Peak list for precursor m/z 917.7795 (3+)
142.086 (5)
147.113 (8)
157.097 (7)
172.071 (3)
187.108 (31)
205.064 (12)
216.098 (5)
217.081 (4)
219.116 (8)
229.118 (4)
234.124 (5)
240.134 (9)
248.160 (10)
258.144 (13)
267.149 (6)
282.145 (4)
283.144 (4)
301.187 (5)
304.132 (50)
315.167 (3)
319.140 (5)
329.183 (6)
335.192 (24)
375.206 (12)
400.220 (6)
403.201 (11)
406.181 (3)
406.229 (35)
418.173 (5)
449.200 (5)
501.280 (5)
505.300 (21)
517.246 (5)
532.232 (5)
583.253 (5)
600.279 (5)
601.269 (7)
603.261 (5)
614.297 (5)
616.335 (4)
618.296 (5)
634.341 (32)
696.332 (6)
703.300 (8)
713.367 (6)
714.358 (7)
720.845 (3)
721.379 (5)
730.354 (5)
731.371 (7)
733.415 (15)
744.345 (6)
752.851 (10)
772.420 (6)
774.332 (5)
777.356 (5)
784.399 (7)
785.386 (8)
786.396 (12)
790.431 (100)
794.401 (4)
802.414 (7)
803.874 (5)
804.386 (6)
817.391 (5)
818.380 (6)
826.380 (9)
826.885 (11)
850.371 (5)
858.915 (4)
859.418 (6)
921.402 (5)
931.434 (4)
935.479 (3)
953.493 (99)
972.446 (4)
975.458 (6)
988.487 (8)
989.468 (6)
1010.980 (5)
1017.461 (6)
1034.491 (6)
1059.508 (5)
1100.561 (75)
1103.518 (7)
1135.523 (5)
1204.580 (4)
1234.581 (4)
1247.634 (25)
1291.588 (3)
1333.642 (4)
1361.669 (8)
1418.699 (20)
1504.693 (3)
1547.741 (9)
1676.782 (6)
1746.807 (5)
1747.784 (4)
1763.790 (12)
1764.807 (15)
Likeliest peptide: VGM[+15.9949]VNTLAK[+58.0055]SEEGNFFYGVEVASTK, probability 75%; else something unlisted, probability 25%
Neutral mass: 2750.317 Da
Fragment assignments:
y1 147.113
y2 248.160
y3 335.192
y4 406.229
y5 505.300
y6 634.341
y7 733.415
y8 790.431
y9 953.493
y10 1100.561
y11 1247.634
y12 1361.669
y13 1418.699
y14 1547.741
y15 1676.782
y17 2+ 975.458
y18 2+ 1010.980
b2 157.097
b3 304.132
b4 403.201
b5 517.246
b6 618.296
b7 731.371
b8 802.414
b11 1204.580
b12 1333.642
b14 1504.693
b14 2+ 752.851
b15 2+ 826.380
b19 2+ 1059.508
y6-H2O 616.335
y8-H2O 772.420
y9-H2O 935.479
b3-CH4SO 240.134
b6-H2O 600.279
b6-NH3 601.269
b7-H2O 713.367
b8-H2O 784.399
b8-NH3 785.386
b14-NH3 2+ 744.345
b17-H2O 2+ 972.446
a4 375.206
internal GN 172.071
internal GM[+15.9949] 205.064
internal NT 216.098
internal SE 217.081
internal VE 229.118
internal AK[+58.0055] 258.144
internal VNT 315.167
internal GNF 319.140
internal NTL 329.183
internal NTLA 400.220
internal GM[+15.9949]VN 418.173
internal YGVE 449.200
b15 2+ isotope 826.885

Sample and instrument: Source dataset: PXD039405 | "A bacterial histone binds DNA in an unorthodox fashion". Experimental condition: organism: Bdellovibrio bacteriovorus; material: cells; extract: whole cell extract; method: Q Exactive, HCD, 120 min gradient. Digest: trypsin. How were the ions fragmented? By HCD.